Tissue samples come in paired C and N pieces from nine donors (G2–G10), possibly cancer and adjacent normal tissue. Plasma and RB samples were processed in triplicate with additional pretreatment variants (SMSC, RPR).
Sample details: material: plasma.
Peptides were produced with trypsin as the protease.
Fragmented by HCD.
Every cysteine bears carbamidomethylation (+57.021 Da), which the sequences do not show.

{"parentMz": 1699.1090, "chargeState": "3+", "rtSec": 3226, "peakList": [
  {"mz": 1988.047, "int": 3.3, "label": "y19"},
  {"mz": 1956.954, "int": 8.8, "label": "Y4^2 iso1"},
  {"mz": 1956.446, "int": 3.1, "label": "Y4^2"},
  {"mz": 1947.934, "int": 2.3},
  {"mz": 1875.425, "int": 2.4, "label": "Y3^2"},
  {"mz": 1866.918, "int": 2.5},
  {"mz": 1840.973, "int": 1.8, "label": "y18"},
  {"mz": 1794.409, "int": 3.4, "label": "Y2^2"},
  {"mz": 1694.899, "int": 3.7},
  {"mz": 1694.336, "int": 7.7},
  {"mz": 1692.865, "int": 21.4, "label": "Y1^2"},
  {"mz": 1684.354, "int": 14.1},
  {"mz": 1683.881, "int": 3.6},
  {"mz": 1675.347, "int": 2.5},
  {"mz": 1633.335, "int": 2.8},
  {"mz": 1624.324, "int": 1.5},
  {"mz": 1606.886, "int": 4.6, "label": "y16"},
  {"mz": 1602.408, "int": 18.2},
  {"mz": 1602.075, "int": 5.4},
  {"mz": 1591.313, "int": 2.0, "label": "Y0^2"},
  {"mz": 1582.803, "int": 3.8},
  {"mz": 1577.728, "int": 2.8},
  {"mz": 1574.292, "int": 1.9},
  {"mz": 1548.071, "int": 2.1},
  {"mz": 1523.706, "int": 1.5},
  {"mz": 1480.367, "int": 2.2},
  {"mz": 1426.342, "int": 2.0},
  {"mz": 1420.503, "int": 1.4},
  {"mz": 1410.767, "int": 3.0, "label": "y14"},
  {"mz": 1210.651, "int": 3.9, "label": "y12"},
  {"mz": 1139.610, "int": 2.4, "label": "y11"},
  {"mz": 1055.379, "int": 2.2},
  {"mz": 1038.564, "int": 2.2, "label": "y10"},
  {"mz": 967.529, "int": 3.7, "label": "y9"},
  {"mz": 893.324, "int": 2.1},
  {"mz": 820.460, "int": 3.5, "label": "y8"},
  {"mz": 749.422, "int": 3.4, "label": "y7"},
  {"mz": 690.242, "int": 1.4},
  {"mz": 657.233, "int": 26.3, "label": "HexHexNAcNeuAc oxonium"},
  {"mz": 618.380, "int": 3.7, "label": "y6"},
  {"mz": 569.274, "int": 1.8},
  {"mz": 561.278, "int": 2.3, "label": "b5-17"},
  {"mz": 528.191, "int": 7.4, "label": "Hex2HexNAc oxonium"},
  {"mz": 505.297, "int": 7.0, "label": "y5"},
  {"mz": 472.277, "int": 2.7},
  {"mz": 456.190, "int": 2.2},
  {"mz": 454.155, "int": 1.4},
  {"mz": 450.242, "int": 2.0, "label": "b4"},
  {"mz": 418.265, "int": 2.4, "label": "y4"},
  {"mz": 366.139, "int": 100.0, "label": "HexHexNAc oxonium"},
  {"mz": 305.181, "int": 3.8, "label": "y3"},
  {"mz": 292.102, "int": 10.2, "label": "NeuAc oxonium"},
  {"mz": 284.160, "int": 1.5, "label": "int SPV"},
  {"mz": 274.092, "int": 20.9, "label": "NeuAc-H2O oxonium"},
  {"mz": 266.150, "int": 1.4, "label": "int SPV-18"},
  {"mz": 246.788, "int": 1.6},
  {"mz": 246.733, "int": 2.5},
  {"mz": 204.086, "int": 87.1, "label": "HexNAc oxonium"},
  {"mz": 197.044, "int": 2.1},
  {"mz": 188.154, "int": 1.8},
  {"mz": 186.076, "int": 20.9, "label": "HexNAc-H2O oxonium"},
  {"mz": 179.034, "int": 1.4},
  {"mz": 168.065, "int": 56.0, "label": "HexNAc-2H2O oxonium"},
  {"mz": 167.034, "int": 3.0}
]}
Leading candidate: QLAHQSN(HexNAc4Hex5NeuAc1)STNIFFSPVSIATAFAMLSLGTK
Match confidence: probable, 90%
Calculated monoisotopic mass: 5094.3048 Da; Precursor error: +0.1 ppm; Share of listed intensity explained: 80%; Neutral mass: 5094.305 Da; Order not fixed by the main ion series: Q1-H4, Q5-I11, F13-S14, P15-V16, S17-I18, G28-K30